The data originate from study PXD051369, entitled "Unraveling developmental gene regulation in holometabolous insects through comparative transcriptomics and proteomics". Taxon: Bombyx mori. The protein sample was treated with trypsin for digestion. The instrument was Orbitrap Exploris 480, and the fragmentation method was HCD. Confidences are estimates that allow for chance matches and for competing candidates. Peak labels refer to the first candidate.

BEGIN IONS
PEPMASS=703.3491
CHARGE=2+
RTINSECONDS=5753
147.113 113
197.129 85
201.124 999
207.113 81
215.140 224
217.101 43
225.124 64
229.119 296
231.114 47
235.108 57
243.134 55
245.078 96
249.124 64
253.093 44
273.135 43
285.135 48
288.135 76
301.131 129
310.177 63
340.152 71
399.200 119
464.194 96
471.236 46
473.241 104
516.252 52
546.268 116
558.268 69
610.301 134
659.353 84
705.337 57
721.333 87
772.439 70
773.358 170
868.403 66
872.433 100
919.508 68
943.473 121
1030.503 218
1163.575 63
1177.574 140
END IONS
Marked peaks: 201.124 = a2 | 229.119 = b2 | 1030.503 = y8 | 773.358 = y5 | 1177.574 = y9 | 610.301 = y4 | 301.131 = internal-YH | 943.473 = y7 | 147.113 = y1 | 473.241 = y3 | 872.433 = y6 | 464.194 = internal-YHY | 207.113 = internal-FS-CO | 310.177 = y2 | 235.108 = internal-FS | 516.252 = b5-H2O | 471.236 = internal-AVYH | 273.135 = internal-YH-CO
Best match: DIFSAVYHYYK
Chance of being right: 90%
Precursor error: +8.7 ppm | Explained intensity: 63% | Bonds covered: 9 of 10 | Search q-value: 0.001 | Neutral mass: 1404.684 Da